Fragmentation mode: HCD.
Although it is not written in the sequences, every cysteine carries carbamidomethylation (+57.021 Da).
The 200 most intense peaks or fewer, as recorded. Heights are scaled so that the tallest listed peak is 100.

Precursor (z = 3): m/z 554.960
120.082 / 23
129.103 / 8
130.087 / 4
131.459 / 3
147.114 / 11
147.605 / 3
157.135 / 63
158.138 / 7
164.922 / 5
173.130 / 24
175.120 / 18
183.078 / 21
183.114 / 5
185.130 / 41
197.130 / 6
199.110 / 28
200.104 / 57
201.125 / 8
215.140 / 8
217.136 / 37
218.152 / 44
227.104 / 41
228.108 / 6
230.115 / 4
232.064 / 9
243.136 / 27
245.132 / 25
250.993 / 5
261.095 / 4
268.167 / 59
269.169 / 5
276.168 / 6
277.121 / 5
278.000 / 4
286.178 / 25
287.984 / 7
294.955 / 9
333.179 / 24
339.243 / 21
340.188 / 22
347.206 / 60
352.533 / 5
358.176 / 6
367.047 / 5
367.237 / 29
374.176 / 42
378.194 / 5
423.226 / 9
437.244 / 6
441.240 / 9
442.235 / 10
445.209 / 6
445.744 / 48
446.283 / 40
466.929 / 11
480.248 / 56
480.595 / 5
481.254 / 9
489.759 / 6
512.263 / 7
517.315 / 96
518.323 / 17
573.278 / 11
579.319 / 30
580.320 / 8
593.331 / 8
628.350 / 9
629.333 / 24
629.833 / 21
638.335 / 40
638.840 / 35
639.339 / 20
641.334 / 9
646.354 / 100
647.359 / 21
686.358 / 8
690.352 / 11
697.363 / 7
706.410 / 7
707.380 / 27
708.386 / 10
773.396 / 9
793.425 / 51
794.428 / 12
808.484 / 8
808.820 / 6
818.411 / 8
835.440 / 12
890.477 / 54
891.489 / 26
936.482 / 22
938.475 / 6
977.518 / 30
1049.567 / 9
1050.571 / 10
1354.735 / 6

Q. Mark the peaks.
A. y1 +R at 175.120 | y2 +T at 276.168 | y3 +A at 347.206 | y4 +V at 446.283 | y5 +A at 517.315 | y6 +E at 646.354 | y7 +F at 793.425 | y8 +P at 890.477 | y8²⁺ at 445.744 | y9 +S at 977.518 | b2 +AQ at 200.104 | b4 +IE at 442.235 | b5 +M at 573.278 | b6 +L at 686.358 | b7 +S at 773.396 | y6-H2O at 628.350 | y6-NH3 at 629.333 | y9-H2O²⁺ at 480.248 | b2-NH3 at 183.078 | int. LS-CO at 173.130 | int. LS-H2O at 183.114 | int. LS at 201.125 | int. IE-CO at 215.140 | int. IE at 243.136 | int. ML at 245.132 | int. EM at 261.095 | int. FE at 277.121 | int. IEM at 374.176 | int. PFEA at 445.209 | imm. F at 120.082 | y6 13C at 647.359 | y7 13C at 794.428

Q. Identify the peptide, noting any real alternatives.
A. AQIEMLSPFEAVATR
Certainty: 0.99

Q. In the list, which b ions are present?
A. b2, b4, b5, b6 and b7.

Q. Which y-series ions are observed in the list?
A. y1, y2, y3, y4, y5, y6, y7, y8 and y9.

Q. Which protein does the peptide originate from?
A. HAUS augmin-like complex subunit 8 (HAUS8, Q9BT25), residues 214 to 228.